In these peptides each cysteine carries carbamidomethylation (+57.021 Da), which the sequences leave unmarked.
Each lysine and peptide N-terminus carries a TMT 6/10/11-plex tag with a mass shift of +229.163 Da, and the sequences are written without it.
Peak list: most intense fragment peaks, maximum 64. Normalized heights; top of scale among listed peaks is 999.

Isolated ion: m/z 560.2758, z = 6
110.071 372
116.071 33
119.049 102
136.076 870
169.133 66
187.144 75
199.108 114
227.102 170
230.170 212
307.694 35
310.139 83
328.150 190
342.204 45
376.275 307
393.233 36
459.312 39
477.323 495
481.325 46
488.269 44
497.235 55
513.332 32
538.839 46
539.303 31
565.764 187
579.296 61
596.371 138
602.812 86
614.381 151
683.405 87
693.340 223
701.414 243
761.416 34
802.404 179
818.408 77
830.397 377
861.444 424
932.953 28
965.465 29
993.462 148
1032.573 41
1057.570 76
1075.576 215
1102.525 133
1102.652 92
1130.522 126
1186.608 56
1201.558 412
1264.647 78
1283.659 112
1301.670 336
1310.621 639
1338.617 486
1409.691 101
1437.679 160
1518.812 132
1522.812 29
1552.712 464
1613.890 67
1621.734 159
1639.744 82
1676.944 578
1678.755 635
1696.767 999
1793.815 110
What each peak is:
ion	m/z
y1 +K	376.28
y2 +T	477.32
y3 +H	614.38
y3++	307.69
y4 +S	701.41
y5 +C	861.44
y7 +TI	1075.58
y8++ +E	602.81
y9 +P	1301.67
b1 +Y	393.23
b3 +GE	579.30
b5 +GG	693.34
b6 +H	830.40
b7 +Y	993.46
b7++	497.24
b8 +H	1130.52
b8++	565.76
b9 +A	1201.56
b10 +H	1338.62
b11 +V	1437.68
b12 +D	1552.71
b13 +S	1639.74
b14 +G	1696.77
b15 +P	1793.82
y2-H2O	459.31
y3-H2O	596.37
y4-H2O	683.41
y4-H2O++	342.20
y7-H2O	1057.57
y8-H2O	1186.61
y9-H2O	1283.66
b13-H2O	1621.73
b14-H2O	1678.76
a6	802.40
a7	965.47
a8	1102.53
a10	1310.62
a11	1409.69
internal PE-CO	199.11
internal PE	227.10
internal PET-H2O	310.14
internal PET	328.15
imm(H)	110.07
imm(Y)	136.08
cleaved tag	230.17
Plausible peptides:
#1 YGEGGHYHAHVDSGPVYPETICSHTK (confidence 0.99)
Molecular formula: C143[13C]8H220N38[15N]2O45S
Calculated monoisotopic mass: 3355.6086 Da
Matched intensity: 87%
Bond coverage: 21 of 25
Source protein: Transmembrane prolyl 4-hydroxylase (P4HTM, Q9NXG6)
Species: Homo sapiens
Order taken from the database: G2-E3, V16-Y17, T20-I21

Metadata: The sample under study is from Homo sapiens. Conditions of this sample: strain: hiPSC-derived retinal pigment epithelium (from IMR-90 fibroblast iPSCs); material: cells. The digest was prepared with trypsin. The instrument in this experiment was Q Exactive. Note that fragments of known charge are reported as if singly charged.